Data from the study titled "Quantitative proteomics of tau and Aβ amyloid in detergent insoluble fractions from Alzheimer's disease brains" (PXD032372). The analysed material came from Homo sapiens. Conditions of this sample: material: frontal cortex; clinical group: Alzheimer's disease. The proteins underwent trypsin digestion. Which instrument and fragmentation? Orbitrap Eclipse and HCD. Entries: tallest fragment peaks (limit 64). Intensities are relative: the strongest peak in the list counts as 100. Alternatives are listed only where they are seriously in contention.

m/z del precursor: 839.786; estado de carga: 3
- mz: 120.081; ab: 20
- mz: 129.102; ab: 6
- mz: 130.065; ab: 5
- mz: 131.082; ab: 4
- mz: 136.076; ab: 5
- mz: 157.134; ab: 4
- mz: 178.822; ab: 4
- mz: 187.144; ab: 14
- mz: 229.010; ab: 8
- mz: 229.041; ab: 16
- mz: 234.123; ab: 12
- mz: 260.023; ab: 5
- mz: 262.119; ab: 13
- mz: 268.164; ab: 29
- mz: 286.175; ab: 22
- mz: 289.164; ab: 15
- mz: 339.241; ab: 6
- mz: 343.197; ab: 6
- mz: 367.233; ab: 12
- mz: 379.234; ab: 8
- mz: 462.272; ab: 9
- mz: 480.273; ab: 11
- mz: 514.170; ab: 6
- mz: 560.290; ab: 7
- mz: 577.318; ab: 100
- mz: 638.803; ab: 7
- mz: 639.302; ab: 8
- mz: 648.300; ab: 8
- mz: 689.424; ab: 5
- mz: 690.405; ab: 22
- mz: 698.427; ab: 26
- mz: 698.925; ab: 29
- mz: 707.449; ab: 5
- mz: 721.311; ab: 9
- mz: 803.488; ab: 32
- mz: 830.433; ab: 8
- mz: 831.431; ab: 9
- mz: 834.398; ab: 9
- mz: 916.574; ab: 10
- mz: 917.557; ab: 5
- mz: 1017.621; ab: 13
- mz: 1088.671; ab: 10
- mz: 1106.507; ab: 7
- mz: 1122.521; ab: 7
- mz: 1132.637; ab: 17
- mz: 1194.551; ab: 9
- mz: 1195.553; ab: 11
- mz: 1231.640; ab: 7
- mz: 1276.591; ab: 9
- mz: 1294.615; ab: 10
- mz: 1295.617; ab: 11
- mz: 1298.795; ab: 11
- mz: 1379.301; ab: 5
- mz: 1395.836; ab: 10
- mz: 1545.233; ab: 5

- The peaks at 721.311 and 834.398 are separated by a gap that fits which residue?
  For a gap of 113.087, the match is leucine or isoleucine (L/I), with residue mass 113.084.

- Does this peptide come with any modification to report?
  No, there is none to report.

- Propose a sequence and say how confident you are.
  NFTTQELSSNPPLATILIPPHAR
Estimated probability: 99%

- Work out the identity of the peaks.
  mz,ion
120.081,imm. F
234.123,a2+
262.119,b2+
268.164,LAT-H2O internal
286.175,LAT internal
289.164,y5++
379.234,PPLA internal
480.273,y4+
560.290,y5-NH3+
577.318,y5+
689.424,y13-H2O++
690.405,y6+
698.427,y13++
698.925,y13++ 13C
721.311,b6+
803.488,y7+
834.398,b7+
916.574,y8+
1017.621,y9+
1298.795,y12+
1395.836,y13+

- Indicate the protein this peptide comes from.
  Glycogen synthase kinase-3 beta (GSK3B, P49841), residues 361 to 383.

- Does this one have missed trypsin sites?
  Zero missed sites.

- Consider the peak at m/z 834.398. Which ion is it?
  Peak m/z 834.398 -> b7+: the first 7 residues (NFTTQEL), charge 1+.